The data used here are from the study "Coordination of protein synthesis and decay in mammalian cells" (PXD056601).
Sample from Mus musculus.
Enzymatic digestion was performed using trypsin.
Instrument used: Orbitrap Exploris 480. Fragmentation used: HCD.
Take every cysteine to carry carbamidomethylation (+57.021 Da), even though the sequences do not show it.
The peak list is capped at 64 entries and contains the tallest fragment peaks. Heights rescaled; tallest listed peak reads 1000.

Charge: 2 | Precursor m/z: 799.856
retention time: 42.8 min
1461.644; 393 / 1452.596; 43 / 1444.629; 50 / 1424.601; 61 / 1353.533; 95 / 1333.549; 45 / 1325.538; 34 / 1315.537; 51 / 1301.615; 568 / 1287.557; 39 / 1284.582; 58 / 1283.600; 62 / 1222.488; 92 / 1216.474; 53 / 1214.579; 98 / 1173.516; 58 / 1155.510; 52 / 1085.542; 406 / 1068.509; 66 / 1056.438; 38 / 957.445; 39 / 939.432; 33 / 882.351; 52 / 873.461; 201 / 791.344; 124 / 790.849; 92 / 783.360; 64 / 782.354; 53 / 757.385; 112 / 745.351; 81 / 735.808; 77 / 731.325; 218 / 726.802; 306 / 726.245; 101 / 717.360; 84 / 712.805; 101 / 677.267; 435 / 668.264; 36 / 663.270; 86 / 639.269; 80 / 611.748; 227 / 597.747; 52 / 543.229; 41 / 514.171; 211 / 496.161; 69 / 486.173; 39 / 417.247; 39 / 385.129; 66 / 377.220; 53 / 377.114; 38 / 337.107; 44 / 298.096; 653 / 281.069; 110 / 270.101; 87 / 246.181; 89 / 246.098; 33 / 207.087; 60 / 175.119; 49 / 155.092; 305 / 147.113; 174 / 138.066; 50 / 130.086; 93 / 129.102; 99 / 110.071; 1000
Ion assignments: y1 = 147.113, y2 = 246.181, y3 = 377.220, y6 = 717.360, y7 = 873.461, y9 = 1085.542, y10 = 1214.579, y11 = 1301.615, y12 = 1461.644, y12^2 = 731.325, b2 = 298.096, b3 = 385.129, b4 = 514.171, b6 = 726.245, b7 = 882.351, b10 = 1222.488, b10^2 = 611.748, b11 = 1353.533, b11^2 = 677.267, b12 = 1452.596, b12^2 = 726.802, y1-H2O = 129.102, y1-NH3 = 130.086, y9-NH3 = 1068.509, y11-H2O = 1283.600, y11-NH3 = 1284.582, y12-NH3 = 1444.629, b4-H2O = 496.161, b11-H2O^2 = 668.264, a2 = 270.101, a4 = 486.173, a11 = 1325.538, a12 = 1424.601, precursor-H2O^2 = 790.849, precursor-NH3^2 = 791.344, internal CSE = 377.114, immonium H = 110.071
Proposed sequence: HCSEPDRPNEMVK [secure, 99%]
Modified residues: only the fixed ones
Cleavages seen: 9 of 12
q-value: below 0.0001
Measured neutral mass: 1597.697 Da
Order taken from the database: P5-D6, P8-E10